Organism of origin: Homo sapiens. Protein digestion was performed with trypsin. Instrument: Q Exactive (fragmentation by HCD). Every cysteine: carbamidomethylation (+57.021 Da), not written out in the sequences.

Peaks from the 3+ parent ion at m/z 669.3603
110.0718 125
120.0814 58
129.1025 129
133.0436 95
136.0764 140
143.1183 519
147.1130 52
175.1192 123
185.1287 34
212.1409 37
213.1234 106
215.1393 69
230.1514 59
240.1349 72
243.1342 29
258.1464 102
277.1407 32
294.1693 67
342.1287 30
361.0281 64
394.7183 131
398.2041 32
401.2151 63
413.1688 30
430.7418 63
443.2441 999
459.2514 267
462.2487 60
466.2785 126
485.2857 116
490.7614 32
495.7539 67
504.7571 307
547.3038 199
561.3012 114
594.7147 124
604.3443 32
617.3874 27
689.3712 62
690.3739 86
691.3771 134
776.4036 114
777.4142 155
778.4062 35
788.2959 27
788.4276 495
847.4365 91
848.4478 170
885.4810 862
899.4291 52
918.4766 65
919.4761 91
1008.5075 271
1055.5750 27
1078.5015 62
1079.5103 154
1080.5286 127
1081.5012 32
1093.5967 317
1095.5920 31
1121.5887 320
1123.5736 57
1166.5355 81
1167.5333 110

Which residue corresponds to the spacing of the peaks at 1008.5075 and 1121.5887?
It works out to 113.0812, which fits leucine or isoleucine (L/I) (residue mass 113.0841).

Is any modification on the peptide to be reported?
None to report.

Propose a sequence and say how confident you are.
HRPLLSSCGLPPSTASAVR, 0.99

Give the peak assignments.
175.1192 y1, 604.3443 y6, 691.3771 y7, 788.4276 y8, 394.7183 y8++, 885.4810 y9, 443.2441 y9++, 1055.5750 y11, 294.1693 b2, 617.3874 b5, 1008.5075 b9, 504.7571 b9++, 1121.5887 b10, 561.3012 b10++, 485.2857 y5-H2O, 848.4478 y17-NH3++, 277.1407 b2-NH3, 495.7539 b9-H2O++, 1093.5967 a10, 240.1349 int. SAV-H2O, 258.1464 int. SAV, 110.0718 immonium H, 133.0436 immonium C(cam)

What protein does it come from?
Polycomb protein SCMH1 (SCMH1, Q96GD3), residues 526 to 544.

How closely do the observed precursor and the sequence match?
We calculate m/z 669.3582, so the error is +3.2 ppm.